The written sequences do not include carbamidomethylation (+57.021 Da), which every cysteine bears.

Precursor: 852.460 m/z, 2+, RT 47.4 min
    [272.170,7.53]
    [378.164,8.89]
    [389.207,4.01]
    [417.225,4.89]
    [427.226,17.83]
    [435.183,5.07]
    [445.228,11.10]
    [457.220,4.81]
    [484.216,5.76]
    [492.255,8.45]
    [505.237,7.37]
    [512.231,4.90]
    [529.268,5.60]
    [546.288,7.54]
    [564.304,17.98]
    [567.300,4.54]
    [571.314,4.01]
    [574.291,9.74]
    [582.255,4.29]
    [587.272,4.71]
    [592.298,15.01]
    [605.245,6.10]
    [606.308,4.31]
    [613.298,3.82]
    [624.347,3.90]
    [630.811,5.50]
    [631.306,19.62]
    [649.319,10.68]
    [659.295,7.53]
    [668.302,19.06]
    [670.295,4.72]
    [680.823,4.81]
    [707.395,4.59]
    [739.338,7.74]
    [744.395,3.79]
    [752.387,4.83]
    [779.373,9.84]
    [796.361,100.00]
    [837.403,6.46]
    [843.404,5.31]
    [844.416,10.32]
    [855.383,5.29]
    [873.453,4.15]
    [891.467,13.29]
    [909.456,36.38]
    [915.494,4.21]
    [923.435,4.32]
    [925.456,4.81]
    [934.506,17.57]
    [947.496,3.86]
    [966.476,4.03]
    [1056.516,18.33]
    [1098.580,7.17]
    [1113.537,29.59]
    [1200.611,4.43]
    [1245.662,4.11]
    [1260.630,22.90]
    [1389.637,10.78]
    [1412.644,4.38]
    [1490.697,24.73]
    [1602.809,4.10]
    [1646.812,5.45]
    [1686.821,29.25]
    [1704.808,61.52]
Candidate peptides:
* TQVELAQCIYLLPR (confidence 60%)
Assigned peaks: 272.170 y2; 567.300 y9++; 571.314 b5; 624.347 b6-H2O; 752.387 b7-H2O; 934.506 y7
Probable co-eluting peptide: TLTEFGFLGAYDQSR (2+), giving 445.228 b4; 505.237 y4; 592.298 b5; 649.319 b6; 668.302 y5; 739.338 y6; 796.361 y7; 1056.516 y9; 1113.537 y10; 1389.637 y12; 1490.697 y13

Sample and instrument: Material from Flavobacterium johnsoniae was analysed. Digestion: trypsin. For these measurements the instrument was timsTOF Pro.